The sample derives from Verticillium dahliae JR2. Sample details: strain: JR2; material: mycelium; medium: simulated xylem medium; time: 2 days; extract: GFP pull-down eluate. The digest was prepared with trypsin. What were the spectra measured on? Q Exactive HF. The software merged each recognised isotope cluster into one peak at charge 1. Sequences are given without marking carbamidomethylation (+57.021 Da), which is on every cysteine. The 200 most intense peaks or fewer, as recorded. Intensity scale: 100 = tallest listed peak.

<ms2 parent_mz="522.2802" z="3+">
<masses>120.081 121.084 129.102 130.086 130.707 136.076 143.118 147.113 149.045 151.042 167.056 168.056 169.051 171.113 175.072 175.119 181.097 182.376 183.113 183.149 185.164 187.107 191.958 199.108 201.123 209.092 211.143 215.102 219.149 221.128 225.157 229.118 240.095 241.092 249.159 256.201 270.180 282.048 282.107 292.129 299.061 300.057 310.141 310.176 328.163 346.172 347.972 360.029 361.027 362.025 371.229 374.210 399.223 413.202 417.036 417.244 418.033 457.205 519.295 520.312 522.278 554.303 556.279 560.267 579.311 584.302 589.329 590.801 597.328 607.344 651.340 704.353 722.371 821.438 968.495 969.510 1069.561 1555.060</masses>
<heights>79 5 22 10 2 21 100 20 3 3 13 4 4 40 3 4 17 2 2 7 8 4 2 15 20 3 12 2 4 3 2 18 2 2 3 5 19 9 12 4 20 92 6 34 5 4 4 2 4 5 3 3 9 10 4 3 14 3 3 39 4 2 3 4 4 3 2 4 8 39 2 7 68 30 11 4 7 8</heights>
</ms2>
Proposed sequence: GIVEPTFVDSPLYK, near certain, 99%
PTMs: none
Error: +0.2 ppm
Matched intensity: 68%
Backbone bonds with an ion: 11 of 13
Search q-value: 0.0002
Source protein: Malate dehydrogenase (BJF96_g5591, A0A2J8CJ05)
Residues: 263-276
Order not fixed by the main ion series: G1-I2, P11-L12
Interpreted peaks: y1 (147.113); y2 (310.176); y4 (520.312); y5 (607.344); y6 (722.371); y7 (821.438); y9 (1069.561); b2 (171.113); b3 (270.180); b4 (399.223); b6 (597.328); y1-H2O (129.102); y1-NH3 (130.086); y5-H2O (589.329); b6-H2O (579.311); a2 (143.118); a4 (371.229); prec 3+ (522.278); PT-H2O internal (181.097); PL-CO internal (183.149); VD-CO internal (187.107); PT internal (199.108); VE-CO internal (201.123); PL internal (211.143); VD internal (215.102); VE internal (229.118); DSPL internal (413.202); PTFVD internal (560.267); F immonium (120.081); Y immonium (136.076); F immonium isotope (121.084)